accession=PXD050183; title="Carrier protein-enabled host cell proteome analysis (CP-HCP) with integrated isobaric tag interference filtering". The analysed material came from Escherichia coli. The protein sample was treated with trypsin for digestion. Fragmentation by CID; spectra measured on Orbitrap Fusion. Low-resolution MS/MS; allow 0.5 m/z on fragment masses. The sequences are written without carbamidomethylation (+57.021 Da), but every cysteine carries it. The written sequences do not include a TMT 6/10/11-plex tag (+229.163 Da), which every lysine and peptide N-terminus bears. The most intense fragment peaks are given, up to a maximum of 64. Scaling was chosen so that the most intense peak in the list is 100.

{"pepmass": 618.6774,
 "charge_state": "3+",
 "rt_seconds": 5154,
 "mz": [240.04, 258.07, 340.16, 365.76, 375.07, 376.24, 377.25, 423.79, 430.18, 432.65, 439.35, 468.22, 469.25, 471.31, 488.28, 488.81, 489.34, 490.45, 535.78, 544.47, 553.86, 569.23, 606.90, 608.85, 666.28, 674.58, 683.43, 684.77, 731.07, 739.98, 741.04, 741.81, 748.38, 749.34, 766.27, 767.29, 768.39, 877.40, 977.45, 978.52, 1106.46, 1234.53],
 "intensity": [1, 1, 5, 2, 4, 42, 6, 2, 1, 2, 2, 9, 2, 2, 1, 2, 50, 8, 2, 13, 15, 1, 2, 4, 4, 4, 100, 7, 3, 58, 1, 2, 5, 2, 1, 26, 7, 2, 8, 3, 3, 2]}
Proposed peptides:
- DSSFTPIEQMLK: 99%
PTMs: only the fixed ones | Formula: C77[13C]8H138N16[15N]2O25S | Calculated monoisotopic mass: 1853.0010 Da | Protein match: Transcriptional repressor MprA (mprA, P0ACS1) | Location: 2-13 | Stretches of unproven order: D1-F4, P6-I7
Annotated peaks: [(683.43, "b10++"), (739.98, "b11++"), (489.34, "y2"), (376.24, "y1"), (767.29, "b5"), (553.86, "b8++"), (544.47, "y7++"), (977.45, "b7"), (490.45, "y2 13C"), (768.39, "b5 13C"), (377.25, "y1 13C"), (748.38, "y4"), (666.28, "b4"), (608.85, "b9-H2O++"), (1106.46, "b8"), (978.52, "b7 13C"), (1234.53, "b9"), (439.35, "y5++"), (877.40, "y5")]